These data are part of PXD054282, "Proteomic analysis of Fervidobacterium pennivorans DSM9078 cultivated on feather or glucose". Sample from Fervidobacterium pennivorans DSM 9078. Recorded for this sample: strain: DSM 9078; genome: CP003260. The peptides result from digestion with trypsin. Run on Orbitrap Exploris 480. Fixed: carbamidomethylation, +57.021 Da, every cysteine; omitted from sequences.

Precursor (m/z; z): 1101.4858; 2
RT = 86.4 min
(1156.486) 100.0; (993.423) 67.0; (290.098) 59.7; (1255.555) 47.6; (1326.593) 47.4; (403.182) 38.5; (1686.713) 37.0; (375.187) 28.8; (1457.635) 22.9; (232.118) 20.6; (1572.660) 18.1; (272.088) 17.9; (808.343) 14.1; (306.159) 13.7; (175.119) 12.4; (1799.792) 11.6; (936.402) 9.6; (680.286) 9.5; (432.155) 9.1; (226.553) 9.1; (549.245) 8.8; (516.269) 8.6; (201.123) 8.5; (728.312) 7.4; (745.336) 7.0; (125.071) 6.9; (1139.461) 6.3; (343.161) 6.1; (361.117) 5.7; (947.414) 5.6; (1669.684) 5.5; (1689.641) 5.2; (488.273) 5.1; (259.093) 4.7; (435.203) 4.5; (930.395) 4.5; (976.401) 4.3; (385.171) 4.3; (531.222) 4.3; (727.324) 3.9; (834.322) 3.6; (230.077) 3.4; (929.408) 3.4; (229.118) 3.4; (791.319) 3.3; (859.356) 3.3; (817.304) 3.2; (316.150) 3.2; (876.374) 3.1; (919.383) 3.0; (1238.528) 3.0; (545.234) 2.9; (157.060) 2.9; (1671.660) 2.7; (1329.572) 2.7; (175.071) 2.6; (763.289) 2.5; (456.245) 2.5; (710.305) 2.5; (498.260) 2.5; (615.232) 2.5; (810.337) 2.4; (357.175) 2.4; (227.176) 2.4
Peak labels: {"175.12": "y1", "306.16": "y2", "435.20": "y3", "549.25": "y4", "680.29": "y5", "808.34": "y6", "936.40": "y7", "993.42": "y8", "1156.49": "y9", "1255.56": "y10", "1326.59": "y11", "1457.64": "y12", "1572.66": "y13", "1686.71": "y14", "1799.79": "y15", "175.07": "b2", "290.10": "b3", "403.18": "b4", "516.27": "b5", "745.34": "b7", "876.37": "b8", "947.41": "b9", "791.32": "y6-NH3", "919.38": "y7-NH3", "976.40": "y8-NH3", "1139.46": "y9-NH3", "1238.53": "y10-NH3", "1669.68": "y14-NH3", "157.06": "b2-H2O", "272.09": "b3-H2O", "385.17": "b4-H2O", "498.26": "b5-H2O", "727.32": "b7-H2O", "728.31": "b7-NH3", "859.36": "b8-NH3", "929.41": "b9-H2O", "930.40": "b9-NH3", "375.19": "a4", "488.27": "a5", "201.12": "int(DI-CO)", "227.18": "int(II)", "229.12": "int(DI)", "230.08": "int(ND)", "316.15": "int(SDI)", "343.16": "int(IND)", "361.12": "int(NDM)", "432.16": "int(NDMA)", "456.25": "int(DIIN)"}
Proposed peptide: SSDIINDMAVYGQQMNEMR, firm
Mods: none
Elemental formula: C89H144N26O33S3
Theoretical neutral mass: 2200.9551 Da
Precursor mass error: +0.9 ppm
Share of listed intensity explained: 90%
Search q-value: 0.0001
Protein match: Zn-dependent protease-like protein (Ferpe_1908, H9UEL4)
Protein positions: 133-151
Observed mass: 2200.957 Da